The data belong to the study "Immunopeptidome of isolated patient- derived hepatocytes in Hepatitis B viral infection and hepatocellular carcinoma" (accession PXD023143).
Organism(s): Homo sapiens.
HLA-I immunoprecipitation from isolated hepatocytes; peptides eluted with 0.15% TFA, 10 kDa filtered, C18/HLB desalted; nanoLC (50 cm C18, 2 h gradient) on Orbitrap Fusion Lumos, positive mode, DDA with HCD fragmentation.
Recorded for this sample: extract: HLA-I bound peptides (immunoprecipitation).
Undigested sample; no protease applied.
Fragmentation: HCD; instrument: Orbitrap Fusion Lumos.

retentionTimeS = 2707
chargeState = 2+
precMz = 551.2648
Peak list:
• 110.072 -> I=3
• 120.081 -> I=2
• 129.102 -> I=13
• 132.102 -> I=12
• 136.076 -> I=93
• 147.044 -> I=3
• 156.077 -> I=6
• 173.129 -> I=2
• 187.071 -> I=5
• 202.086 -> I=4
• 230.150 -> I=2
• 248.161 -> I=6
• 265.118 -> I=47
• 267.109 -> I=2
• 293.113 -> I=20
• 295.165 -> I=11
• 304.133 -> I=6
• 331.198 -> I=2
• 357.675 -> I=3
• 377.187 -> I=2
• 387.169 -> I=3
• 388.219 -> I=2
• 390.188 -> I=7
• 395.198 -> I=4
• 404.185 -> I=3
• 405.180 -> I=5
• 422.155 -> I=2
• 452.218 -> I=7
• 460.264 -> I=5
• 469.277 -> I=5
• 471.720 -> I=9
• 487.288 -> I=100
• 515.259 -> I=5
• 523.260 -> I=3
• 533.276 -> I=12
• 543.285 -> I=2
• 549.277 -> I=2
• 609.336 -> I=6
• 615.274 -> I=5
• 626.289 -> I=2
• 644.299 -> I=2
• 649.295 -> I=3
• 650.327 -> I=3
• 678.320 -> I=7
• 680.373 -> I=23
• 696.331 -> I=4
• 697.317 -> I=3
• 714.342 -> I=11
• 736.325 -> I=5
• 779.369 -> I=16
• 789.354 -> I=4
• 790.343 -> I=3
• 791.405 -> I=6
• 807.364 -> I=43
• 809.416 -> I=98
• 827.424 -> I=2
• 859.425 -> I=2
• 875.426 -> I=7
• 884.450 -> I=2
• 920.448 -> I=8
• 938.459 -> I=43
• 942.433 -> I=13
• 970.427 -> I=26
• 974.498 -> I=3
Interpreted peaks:
y1	132.10
imm Y	136.08
a2	265.12
b2	293.11
y2	295.17
b7++	404.19
b3	422.16
y5	609.34
b5	649.30
y6	680.37
b6	736.33
a7	779.37
b7-H2O	789.35
b7-NH3	790.34
y7-H2O	791.41
b7	807.36
y7	809.42
y8-H2O	920.45
y8	938.46
a8	942.43
b8	970.43
Putative peptide: YEEARSAYL
Confidence: 99%
PTMs: none | Calculated monoisotopic mass: 1100.5138 Da | Bond coverage: 8 of 8 | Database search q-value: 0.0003 | Measured neutral mass: 1100.515 Da | Residues whose order the peaks leave open: none